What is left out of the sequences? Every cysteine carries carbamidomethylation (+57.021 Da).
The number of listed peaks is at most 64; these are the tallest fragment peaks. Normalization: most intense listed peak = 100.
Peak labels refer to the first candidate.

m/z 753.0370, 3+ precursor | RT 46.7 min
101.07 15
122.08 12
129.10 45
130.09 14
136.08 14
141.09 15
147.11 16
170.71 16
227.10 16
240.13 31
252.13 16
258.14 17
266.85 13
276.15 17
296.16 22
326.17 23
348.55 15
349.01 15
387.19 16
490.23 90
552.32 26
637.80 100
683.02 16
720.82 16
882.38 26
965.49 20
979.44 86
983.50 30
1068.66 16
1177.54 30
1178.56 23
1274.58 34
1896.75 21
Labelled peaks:
- 101.07: imm(Q)
- 129.10: y1-H2O
- 130.09: y1-NH3
- 147.11: y1
- 227.10: internal-EP
- 240.13: b2-H2O
- 258.14: b2
- 276.15: y2
- 296.16: internal-PPT
- 326.17: internal-PEV
- 387.19: b3
- 490.23: y8++
- 637.80: y11++
- 882.38: y7
- 965.49: b9-H2O
- 979.44: y8
- 983.50: b9
- 1177.54: y10
- 1274.58: y11
Sequences that fit: {"EKEPEVIASPPTPPEQHDEK": "90%"}
Monoisotopic mass: 2256.0910 Da
Precursor mass error: -0.8 ppm
Bonds covered: 8 of 19
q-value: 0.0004
Measured neutral mass: 2256.089 Da
Order not shown by the fragments: E1-K2, P4-S9, P11-T12, P14-D18

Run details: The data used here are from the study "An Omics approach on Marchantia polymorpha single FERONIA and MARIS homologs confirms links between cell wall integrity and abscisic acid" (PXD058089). Source organism: Marchantia polymorpha. Experimental condition: run type: fraction series; material: thallus with rhizoids; pooled conditions: Tak-1, Tak-2, Mpfer-1, Mpmri-1; extract: strong cation exchange fractionation; fraction: SCX fraction 6. Peptides were generated by digestion with trypsin. Acquired on Q Exactive Plus with HCD.